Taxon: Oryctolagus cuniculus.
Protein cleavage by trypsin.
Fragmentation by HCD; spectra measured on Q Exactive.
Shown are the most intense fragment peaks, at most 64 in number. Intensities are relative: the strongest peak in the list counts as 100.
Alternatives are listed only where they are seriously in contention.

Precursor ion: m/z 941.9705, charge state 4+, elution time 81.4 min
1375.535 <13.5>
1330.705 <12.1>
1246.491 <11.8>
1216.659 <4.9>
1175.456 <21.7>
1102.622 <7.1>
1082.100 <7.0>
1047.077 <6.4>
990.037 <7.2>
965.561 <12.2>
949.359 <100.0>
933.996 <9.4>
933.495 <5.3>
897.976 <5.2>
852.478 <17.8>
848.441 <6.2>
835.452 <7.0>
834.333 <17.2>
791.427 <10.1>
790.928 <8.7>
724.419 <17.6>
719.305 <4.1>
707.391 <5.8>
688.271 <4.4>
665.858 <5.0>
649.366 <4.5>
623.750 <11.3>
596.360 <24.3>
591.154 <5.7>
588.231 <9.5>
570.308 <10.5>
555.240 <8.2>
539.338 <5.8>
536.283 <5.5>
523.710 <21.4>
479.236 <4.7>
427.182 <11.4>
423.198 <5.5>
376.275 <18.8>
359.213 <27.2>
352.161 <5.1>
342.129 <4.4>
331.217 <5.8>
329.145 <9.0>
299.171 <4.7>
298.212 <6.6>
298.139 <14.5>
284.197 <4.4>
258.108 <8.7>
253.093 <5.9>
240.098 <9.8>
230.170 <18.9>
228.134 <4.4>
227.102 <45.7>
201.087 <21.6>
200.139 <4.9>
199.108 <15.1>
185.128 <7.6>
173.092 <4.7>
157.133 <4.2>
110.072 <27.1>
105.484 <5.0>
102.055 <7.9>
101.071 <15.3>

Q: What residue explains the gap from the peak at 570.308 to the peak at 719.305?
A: Spacing 148.997 -> cysteine (C) with methylthio (MMTS) blocking, residue mass 148.997.

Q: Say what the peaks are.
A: 376.275 (y1 +K[TMT6plex]), 539.338 (y2 +Y), 596.360 (y3 +G), 724.419 (y4 +Q), 852.478 (y5 +Q), 965.561 (y6 +L), 1102.622 (y7 +H), 1216.659 (y8 +N), 1330.705 (y9 +N), 665.858 (y9++), 790.928 (y11++ +HI), 848.441 (y12++ +D), 897.976 (y13++ +V), 933.495 (y14++ +A), 990.037 (y15++ +L), 1082.100 (y17++ +AL), 359.213 (b1 +[TMT6plex]-E), 570.308 (b3 +PN), 719.305 (b4 +C[Methylthio]), 834.333 (b5 +D), 949.359 (b6 +D), 1175.456 (b8 +PE), 1246.491 (b9 +A), 1375.535 (b10 +E), 707.391 (y4-NH3), 835.452 (y5-NH3), 331.217 (a1), 157.133 (internal AL-CO), 173.092 (internal EA-CO), 185.128 (internal AL), 199.108 (internal PE-CO), 200.139 (internal QV-CO), 201.087 (internal EA), 227.102 (internal PE), 228.134 (internal QV), 240.098 (internal EQ-H2O), 253.093 (internal DH), 258.108 (internal EQ), 284.197 (internal VAL), 298.139 (internal PEA), 298.212 (internal ALL), 299.171 (internal QVA), 329.145 (internal AEQ), 342.129 (internal DPE), 352.161 (internal VDH), 423.198 (internal AVDH), 427.182 (internal PEAE), 479.236 (internal HINN), 555.240 (internal PEAEQ), 591.154 (internal PNC[Methylthio]DD), 101.071 (Imm-Q), 102.055 (Imm-E), 110.072 (Imm-H), 230.170 (whole tag), 791.427 (y11++ isotope), 933.996 (y14++ isotope)

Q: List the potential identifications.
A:
  [TMT6plex]-EPNC[Methylthio]DDPEAEQVALLAVDHINNHLQQGYK[TMT6plex] (confidence 0.99)

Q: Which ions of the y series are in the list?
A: y1, y2, y3, y4, y5, y6, y7, y8, y9, y11, y12, y13, y14, y15 and y17.

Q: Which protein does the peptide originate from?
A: Alpha-2-HS-glycoprotein (AHSG, U3KMR2), residues 4 to 32.